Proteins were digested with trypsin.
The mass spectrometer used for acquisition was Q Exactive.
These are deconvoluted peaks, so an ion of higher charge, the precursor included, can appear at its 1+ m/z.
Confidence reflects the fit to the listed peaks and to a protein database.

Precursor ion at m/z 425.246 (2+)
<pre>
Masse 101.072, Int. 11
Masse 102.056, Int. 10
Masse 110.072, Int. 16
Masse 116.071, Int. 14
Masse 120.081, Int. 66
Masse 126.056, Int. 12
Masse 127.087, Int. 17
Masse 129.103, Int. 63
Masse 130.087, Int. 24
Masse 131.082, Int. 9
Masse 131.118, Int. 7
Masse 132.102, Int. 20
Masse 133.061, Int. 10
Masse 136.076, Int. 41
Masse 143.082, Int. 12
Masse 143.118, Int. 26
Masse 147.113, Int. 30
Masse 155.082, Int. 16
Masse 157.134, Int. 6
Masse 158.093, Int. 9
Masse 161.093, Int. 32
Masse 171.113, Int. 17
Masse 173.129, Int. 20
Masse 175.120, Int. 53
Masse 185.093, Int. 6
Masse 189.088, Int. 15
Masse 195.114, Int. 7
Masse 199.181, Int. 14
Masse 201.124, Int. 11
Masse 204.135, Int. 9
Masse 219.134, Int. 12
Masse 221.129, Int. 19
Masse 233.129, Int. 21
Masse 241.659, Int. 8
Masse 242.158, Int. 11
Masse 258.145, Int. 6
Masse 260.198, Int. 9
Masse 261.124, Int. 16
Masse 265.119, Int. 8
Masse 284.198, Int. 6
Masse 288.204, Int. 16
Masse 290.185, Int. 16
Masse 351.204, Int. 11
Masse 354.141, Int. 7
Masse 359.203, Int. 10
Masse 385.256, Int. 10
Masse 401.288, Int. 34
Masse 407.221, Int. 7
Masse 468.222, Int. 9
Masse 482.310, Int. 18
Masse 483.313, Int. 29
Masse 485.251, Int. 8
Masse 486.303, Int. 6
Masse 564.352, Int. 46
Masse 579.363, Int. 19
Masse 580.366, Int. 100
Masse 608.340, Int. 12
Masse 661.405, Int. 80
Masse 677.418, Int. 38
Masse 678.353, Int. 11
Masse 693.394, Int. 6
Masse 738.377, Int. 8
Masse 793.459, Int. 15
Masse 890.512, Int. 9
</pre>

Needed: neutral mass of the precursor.
The calculation (m/z − 1.00728) × 2 returns 848.477 Da.

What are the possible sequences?
TSPYILR (confidence 98%)

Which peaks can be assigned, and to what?
136.076 immonium Y, 158.093 y1-NH3, 161.093 a2, 175.120 y1, 189.088 b2, 258.145 a3, 288.204 y2, 401.288 y3, 564.352 y4, 661.405 y5

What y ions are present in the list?
y1, y2, y3, y4 and y5.

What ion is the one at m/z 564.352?
Identity of m/z 564.352: y4 - the last 4 residues (YILR), charge 1+.

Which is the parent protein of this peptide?
Centromere protein F (CENPF, P49454), residues 2997 to 3003.